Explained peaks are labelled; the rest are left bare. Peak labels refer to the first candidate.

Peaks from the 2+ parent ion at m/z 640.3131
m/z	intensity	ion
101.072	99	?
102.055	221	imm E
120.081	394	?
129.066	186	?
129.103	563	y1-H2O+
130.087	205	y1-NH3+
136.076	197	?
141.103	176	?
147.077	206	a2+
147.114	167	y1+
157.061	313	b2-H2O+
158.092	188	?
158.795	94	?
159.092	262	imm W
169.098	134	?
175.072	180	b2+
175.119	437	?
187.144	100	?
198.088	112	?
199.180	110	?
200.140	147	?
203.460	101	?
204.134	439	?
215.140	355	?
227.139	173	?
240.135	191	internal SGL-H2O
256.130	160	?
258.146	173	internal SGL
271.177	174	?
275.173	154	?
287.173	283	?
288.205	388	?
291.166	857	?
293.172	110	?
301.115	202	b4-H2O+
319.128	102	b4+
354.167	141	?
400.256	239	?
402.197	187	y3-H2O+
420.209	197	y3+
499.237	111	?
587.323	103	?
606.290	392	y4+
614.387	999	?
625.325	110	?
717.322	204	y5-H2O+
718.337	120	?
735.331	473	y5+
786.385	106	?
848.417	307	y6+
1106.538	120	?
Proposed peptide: SSSGLLEWE[Carbamidomethyl]SK
Match confidence: 0.25
Not ruled out: none
Observed mass: 1278.612 Da

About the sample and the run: Organisms in this study: Escherichia coli and Homo sapiens. Experimental condition: strain: HEK-293; material: cells; method: Q Exactive, data-dependent HCD, unlabeled. Protease used: trypsin. Fragmentation used: HCD.